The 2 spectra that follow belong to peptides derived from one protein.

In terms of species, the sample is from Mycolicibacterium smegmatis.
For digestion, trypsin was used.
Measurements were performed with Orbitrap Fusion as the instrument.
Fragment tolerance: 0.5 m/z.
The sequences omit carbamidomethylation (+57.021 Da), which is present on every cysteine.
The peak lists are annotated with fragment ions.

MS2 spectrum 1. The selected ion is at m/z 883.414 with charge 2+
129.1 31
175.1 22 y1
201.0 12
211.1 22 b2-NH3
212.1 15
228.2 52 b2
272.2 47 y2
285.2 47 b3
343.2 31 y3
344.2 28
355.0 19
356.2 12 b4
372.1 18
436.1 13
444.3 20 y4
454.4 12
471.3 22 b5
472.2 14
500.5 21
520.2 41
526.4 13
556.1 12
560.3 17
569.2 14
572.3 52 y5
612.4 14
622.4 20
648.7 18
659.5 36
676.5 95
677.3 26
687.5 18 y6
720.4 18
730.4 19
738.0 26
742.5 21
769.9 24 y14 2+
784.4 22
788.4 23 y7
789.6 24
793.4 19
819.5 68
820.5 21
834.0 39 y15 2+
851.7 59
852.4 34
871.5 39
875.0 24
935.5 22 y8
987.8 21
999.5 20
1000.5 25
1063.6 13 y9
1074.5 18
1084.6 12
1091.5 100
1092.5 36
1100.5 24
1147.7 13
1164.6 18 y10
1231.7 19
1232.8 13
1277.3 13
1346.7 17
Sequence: VQGADMTQM(+15.99)TDKTAPR
Posterior probability: 99%

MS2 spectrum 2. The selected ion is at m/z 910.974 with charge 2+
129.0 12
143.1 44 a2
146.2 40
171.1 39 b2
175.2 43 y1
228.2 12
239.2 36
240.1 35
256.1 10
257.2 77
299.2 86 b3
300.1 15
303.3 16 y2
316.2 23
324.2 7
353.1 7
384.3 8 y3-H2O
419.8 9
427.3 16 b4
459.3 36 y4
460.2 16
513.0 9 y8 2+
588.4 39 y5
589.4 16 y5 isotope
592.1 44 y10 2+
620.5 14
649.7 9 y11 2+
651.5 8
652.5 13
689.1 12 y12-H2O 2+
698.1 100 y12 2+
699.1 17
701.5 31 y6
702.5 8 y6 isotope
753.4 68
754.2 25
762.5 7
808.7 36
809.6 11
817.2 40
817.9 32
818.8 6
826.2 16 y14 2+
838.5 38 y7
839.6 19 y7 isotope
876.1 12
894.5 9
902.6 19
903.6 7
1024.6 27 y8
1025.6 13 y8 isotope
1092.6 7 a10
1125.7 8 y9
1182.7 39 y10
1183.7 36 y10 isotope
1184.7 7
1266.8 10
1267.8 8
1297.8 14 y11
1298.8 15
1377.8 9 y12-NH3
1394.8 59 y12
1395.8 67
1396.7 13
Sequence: AVQQPDGTWHIEGVKR
Posterior probability: 99%

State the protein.
Broad-specificity linear acyl-CoA dehydrogenase FadE5 (fadE5, Q3L887).

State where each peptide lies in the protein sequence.
AVQQPDGTWHIEGVKR (180-195), VQGADMTQMTDKTAPR (327-342).

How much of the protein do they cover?
32 of 611 amino acid residues (5%).